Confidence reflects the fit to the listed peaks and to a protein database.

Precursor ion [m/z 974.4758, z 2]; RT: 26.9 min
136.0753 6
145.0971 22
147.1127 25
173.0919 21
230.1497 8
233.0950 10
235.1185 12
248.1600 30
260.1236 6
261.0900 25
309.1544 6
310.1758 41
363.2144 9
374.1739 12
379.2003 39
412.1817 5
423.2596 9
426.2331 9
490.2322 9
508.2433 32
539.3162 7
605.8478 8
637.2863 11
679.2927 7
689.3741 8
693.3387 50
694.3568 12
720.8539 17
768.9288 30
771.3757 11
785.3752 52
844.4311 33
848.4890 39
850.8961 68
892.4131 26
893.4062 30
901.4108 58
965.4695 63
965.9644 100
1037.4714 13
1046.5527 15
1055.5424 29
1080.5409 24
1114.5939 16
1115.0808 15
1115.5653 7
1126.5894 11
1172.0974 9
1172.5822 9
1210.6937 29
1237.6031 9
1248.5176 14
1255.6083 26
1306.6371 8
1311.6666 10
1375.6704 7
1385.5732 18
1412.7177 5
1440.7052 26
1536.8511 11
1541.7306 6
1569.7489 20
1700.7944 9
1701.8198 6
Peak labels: 136.0753 [imm(Y)] | 147.1127 [y1] | 230.1497 [y2-H2O] | 233.0950 [a2] | 235.1185 [int(PH)] | 248.1600 [y2] | 261.0900 [b2] | 363.2144 [int(PHK)] | 374.1739 [b3] | 379.2003 [y3] | 490.2322 [y4-H2O] | 508.2433 [y4] | 637.2863 [y5] | 693.3387 [b5] | 720.8539 [b12²⁺] | 785.3752 [b13²⁺] | 844.4311 [y14²⁺] | 850.8961 [b14²⁺] | 892.4131 [b15-H2O²⁺] | 893.4062 [y8] | 965.4695 [parent-H2O²⁺] | 965.9644 [parent-NH3²⁺] | 1055.5424 [b8] | 1126.5894 [b9] | 1237.6031 [y11-H2O] | 1255.6083 [y11] | 1311.6666 [b11] | 1412.7177 [a12] | 1440.7052 [b12] | 1569.7489 [b13] | 1700.7944 [b14]
Possible identities:
* MEIYRPHKANAEEMTK | near certain, 99%
PTMs: none
Molecular formula: C83H134N24O26S2
Calculated mass: 1946.9343 Da
Precursor error: +1.4 ppm
Share of listed intensity explained: 61%
Backbone bonds with an ion: 10 of 15
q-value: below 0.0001
Neutral mass: 1946.937 Da
Order not shown by the fragments: M1-E2, Y4-R5, P6-K8, N10-A11

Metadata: Sample: Mus musculus. Conditions of this sample: material: nuclear extract; extract: GFP-trap immunoprecipitate. For digestion, trypsin was used. The instrument in this experiment was Q Exactive HF-X; ions were fragmented by HCD.